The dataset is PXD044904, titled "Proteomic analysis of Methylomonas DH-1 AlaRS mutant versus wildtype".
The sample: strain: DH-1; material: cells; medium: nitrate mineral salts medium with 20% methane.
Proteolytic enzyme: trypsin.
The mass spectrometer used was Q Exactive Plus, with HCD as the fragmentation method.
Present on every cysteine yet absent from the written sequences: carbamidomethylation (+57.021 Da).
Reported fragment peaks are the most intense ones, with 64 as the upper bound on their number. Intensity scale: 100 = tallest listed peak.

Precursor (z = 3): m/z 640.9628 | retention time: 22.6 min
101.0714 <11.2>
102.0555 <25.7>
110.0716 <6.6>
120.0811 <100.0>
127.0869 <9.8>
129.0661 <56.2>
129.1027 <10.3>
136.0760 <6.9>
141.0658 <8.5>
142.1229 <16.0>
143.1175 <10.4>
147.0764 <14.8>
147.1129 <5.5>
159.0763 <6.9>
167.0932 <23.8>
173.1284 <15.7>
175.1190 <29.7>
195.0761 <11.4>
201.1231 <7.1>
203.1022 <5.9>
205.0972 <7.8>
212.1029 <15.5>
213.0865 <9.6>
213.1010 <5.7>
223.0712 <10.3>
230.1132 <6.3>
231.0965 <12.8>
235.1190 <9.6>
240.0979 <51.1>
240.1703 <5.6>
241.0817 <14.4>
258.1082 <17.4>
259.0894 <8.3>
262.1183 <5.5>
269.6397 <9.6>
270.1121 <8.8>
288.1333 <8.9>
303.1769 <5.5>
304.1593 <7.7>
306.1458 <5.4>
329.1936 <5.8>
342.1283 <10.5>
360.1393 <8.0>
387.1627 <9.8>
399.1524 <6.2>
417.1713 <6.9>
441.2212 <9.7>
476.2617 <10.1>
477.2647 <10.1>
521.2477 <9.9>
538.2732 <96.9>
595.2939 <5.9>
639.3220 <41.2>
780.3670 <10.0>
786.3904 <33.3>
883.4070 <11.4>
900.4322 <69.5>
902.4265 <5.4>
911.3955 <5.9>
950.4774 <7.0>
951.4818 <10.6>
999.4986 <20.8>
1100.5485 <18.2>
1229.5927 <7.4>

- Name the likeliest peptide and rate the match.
  - EQFGTEETVNFTPHER, probability 0.99

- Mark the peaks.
  120.0811 [immonium F] | 538.2732 [y4] | 900.4322 [y7] | 240.0979 [b2-18] | 639.3220 [y5] | 786.3904 [y6] | 175.1190 [y1] | 102.0555 [a1] | 999.4986 [y8] | 1100.5485 [y9] | 258.1082 [b2] | 173.1284 [internal-TV-28] | 241.0817 [b2-17] | 231.0965 [internal-TE] | 883.4070 [y7-17] | 101.0714 [immonium Q] | 342.1283 [internal-TEE-18] | 521.2477 [y4-17] | 387.1627 [b3-18] | 441.2212 [y3] | 213.0865 [internal-TE-18] | 269.6397 [y4(2+)] | 235.1190 [internal-PH] | 288.1333 [internal-FGT-18] | 141.0658 [internal-GT-18] | 360.1393 [internal-TEE] | 205.0972 [internal-FG] | 304.1593 [y2] | 1229.5927 [y10] | 201.1231 [internal-TV] | 159.0763 [internal-GT] | 110.0716 [immonium H] | 230.1132 [a2] | 203.1022 [internal-TE-28] | 262.1183 [internal-NF] | 306.1458 [internal-FGT]

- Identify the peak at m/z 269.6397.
  The peak at m/z 269.6397 is the ion y4(2+), which here means the last 4 residues (PHER), charge 2+.

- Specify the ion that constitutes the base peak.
  The ion immonium F gives the peak at m/z 120.0811; it corresponds to the immonium ion of phenylalanine.

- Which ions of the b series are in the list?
  b2.